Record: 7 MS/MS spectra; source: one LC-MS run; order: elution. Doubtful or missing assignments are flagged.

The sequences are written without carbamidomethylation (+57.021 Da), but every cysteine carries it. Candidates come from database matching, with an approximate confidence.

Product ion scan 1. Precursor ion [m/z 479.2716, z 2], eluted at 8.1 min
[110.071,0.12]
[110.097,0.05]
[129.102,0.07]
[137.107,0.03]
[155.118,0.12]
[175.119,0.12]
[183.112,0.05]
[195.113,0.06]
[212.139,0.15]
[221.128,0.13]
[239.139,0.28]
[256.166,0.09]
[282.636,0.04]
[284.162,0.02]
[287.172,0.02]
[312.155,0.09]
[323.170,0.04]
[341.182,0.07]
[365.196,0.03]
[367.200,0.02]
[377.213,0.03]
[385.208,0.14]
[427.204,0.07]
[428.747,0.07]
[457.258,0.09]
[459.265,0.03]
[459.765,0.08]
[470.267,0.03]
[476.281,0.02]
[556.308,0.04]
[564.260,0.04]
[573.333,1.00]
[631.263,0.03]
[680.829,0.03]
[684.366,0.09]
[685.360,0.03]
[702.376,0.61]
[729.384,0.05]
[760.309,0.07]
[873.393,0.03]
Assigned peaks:
175.119: y1+
377.213: y3+
476.281: y4+
573.333: y5+
287.172: y5++
702.376: y6+
256.166: b2+
385.208: b3+
556.308: y5-NH3+
684.366: y6-H2O+
239.139: b2-NH3+
367.200: b3-H2O+
470.267: precursor-H2O++
Rank 1: (+26.02)-TKEPVTTR (confidence 0.60)

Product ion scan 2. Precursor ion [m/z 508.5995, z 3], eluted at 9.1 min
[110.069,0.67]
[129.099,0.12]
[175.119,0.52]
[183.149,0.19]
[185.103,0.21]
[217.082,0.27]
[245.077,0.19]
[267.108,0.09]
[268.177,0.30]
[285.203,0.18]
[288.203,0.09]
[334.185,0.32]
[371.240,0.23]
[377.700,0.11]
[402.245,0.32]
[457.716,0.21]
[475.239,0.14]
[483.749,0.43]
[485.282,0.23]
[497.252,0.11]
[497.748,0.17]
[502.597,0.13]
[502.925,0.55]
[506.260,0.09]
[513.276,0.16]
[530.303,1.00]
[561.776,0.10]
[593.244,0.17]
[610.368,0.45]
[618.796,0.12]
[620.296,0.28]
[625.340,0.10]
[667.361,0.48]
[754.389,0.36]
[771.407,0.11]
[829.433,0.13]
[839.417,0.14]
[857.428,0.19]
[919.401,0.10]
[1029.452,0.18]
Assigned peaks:
175.119: y1+
288.203: y2+
402.245: y3+
530.303: y4+
667.361: y5+
334.185: y5++
754.389: y6+
377.700: y6++
457.716: y7++
1029.452: y8+
620.296: y10++
285.203: b2+
610.368: b5+
857.428: b7+
497.748: b8++
561.776: b9++
618.796: b10++
513.276: y4-NH3+
268.177: b2-NH3+
839.417: b7-H2O+
829.433: a7+
502.597: precursor-H2O+++
502.925: precursor-NH3+++
110.069: imm(H)
Rank 1: KRPIDCSHQNLR (confidence 0.99)
Calculated mass: 1522.7787 Da; Bond coverage: 9 of 11; Protein match: Alpha-2-macroglobulin like 1 (A2ML1, F1MB32); Specificity: one end was not made by the enzyme

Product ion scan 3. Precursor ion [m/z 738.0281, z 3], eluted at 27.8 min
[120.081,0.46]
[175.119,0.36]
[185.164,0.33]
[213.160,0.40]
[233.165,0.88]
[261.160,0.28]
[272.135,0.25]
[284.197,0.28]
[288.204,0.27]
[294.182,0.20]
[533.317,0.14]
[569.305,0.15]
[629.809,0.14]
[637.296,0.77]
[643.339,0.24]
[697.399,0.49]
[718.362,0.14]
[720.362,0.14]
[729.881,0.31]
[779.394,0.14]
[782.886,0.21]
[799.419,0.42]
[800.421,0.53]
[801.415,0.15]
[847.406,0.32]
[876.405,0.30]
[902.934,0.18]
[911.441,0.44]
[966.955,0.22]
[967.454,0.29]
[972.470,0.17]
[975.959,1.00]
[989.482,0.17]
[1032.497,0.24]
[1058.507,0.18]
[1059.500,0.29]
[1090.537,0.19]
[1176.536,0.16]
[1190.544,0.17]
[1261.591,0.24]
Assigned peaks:
175.119: y1+
288.204: y2+
643.339: y5+
718.362: y11++
782.886: y12++
847.406: y13++
911.441: y14++
975.959: y15++
1032.497: y16++
261.160: b2+
902.934: y14-NH3++
966.955: y15-H2O++
967.454: y15-NH3++
233.165: a2+
120.081: imm(F)
Rank 1: FLEQEEQLHREEPEELR via the M+1 peak (confidence 0.99)
Calculated mass: 2210.0604 Da; Bond coverage: 9 of 16; Protein match: Trichohyalin (TCHH, A0A3Q1LZM5)

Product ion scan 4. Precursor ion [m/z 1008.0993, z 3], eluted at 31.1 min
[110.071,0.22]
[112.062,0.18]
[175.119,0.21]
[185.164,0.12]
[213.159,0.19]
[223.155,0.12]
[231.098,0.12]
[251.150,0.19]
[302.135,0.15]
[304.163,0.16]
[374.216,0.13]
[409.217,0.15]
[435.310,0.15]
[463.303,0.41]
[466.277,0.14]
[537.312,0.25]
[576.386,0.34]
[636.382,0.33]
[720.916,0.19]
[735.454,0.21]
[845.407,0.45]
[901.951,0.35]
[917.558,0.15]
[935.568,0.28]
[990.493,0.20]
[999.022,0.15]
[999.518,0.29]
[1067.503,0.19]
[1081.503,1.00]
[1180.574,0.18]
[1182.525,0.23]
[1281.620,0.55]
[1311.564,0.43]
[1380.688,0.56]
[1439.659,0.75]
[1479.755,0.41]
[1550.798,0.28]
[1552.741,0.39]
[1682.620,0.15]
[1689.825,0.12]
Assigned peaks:
175.119: y1+
1682.620: y15+
231.098: b2+
302.135: b3+
Rank 1: TEAAQVDEPVVISPGAGDCGDCDDMEKR via the M+1 peak (confidence 0.55)

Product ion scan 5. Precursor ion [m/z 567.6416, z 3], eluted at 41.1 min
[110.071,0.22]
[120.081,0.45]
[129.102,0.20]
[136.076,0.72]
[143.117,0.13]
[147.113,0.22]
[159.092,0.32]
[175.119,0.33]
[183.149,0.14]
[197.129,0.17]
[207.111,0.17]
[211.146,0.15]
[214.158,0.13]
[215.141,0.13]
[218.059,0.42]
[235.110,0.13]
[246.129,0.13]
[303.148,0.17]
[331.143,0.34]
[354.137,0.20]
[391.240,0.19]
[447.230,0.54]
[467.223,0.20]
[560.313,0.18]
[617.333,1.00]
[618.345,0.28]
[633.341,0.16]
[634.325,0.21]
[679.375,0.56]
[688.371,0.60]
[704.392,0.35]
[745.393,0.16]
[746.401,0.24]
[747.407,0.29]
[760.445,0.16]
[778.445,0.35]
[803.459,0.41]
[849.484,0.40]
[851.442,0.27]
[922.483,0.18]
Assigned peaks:
175.119: y1+
447.230: y4+
560.313: y5+
617.333: y6+
688.371: y7+
851.442: y8+
922.483: y9+
354.137: b3+
467.223: b4+
679.375: b6+
778.445: b7+
849.484: b8+
618.345: b12-H2O++
110.071: imm(H)
136.076: imm(Y)
Rank 1: SHEIVLVAYAGLGSQR via the M+1 peak (confidence 0.99)
Calculated mass: 1698.9053 Da; Bond coverage: 10 of 15

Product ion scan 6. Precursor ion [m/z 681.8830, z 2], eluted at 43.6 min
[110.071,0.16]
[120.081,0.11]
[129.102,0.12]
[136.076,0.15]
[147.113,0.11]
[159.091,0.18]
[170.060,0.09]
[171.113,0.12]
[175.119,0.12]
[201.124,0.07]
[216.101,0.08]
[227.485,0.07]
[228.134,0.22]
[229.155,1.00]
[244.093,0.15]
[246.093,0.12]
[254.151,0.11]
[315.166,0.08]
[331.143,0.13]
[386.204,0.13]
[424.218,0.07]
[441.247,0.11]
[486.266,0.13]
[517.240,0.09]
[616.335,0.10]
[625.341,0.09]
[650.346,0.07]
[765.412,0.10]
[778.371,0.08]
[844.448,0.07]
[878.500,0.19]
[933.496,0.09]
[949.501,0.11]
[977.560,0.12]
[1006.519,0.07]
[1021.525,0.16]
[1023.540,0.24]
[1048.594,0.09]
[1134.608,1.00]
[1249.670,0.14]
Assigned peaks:
229.155: y2+
765.412: y7+
878.500: y8+
977.560: y9+
1048.594: y10+
1249.670: y13+
625.341: y13++
171.113: b2+
228.134: b3+
315.166: b4+
386.204: b5+
949.501: b10+
1006.519: b11+
1134.608: b12+
616.335: b13++
201.124: internal-IS
Rank 1: LGGSAVISLEGKPL with a sodium ion in place of a proton (+21.982 Da); the site is not settled (confidence 0.90)
Protein match: Cofilin-1 (CFL1, Q5E9F7)

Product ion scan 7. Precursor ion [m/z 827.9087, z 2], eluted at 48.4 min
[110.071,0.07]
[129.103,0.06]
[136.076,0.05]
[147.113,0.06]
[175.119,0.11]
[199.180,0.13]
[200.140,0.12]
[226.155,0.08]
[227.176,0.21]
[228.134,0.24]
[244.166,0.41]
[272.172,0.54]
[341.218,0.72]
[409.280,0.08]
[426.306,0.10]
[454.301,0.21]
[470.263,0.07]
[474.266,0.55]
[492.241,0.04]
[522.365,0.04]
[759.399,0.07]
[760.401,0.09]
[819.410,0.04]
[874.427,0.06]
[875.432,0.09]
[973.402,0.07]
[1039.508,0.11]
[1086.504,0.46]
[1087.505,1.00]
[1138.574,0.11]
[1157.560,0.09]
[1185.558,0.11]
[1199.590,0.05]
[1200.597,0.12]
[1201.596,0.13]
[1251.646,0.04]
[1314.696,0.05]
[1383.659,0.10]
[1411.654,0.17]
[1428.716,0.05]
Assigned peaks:
147.113: y1+
244.166: y2+
470.263: y4+
1039.508: y9+
1138.574: y10+
973.402: b9+
1185.558: b11+
1411.654: b13+
129.103: y1-H2O+
226.155: y2-H2O+
1157.560: a11+
1383.659: a13+
136.076: imm(Y)
Rank 1: GMNTLVGYDLVPEPK plus a sodium ion in place of a proton (+21.982 Da), site not determined (confidence 0.90)
Protein match: Cytochrome c oxidase subunit 5A, mitochondrial (COX5A, P00426)

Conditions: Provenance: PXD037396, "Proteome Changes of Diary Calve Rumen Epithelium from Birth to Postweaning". The sample was sourced from Bos taurus. Sample details: strain: Holstein; material: rumen epithelium. The peptides result from digestion with trypsin. Instrument used: Q Exactive HF. Fragmentation used: HCD.